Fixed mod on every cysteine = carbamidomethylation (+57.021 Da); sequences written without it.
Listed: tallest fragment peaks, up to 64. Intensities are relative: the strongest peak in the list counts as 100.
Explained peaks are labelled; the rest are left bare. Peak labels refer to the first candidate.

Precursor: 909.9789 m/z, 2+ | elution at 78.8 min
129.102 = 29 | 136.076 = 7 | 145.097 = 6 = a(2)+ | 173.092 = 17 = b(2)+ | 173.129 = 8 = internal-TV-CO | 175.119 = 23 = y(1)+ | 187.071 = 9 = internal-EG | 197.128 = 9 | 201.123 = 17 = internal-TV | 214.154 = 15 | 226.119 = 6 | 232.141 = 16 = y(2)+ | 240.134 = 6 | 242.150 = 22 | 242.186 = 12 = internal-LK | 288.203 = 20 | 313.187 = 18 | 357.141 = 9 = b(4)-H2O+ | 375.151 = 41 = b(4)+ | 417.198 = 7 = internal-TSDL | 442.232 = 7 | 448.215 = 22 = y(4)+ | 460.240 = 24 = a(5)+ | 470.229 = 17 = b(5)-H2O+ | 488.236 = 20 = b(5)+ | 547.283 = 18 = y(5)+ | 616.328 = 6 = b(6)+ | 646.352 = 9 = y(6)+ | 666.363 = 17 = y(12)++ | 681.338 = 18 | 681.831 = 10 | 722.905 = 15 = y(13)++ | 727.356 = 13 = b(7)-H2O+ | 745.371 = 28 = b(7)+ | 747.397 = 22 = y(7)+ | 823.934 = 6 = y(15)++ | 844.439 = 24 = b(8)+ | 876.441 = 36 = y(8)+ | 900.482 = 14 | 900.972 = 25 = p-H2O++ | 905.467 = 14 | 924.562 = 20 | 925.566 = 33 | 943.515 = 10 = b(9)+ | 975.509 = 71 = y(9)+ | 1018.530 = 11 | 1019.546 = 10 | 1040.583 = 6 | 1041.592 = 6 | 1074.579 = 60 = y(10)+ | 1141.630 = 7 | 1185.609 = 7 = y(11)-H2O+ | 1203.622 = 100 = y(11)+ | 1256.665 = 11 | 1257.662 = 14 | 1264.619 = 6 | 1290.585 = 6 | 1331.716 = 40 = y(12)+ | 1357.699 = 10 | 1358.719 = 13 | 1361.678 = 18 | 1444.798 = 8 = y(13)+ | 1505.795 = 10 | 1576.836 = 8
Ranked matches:
  ATSDLKEVVETVVSEGR, 0.99
PTMs: none
Calculated mass: 1817.9371 Da
Mass error: +3.4 ppm
Intensity explained: 67%
Bonds covered: 13 of 16
Protein: Uncharacterized protein (MXAN_0454, Q1DF49)
Location: 96-112
Protein's organism: Myxococcus xanthus
Observed mass: 1817.943 Da
Order not fixed by the main ion series: A1-T2, S3-D4, S14-E15

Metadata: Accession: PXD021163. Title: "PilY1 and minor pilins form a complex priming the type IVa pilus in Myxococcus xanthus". Source species: Myxococcus xanthus DK 1622. Recorded for this sample: strain: DK1622 derivative. Digestion: trypsin. For these measurements the instrument was Q Exactive.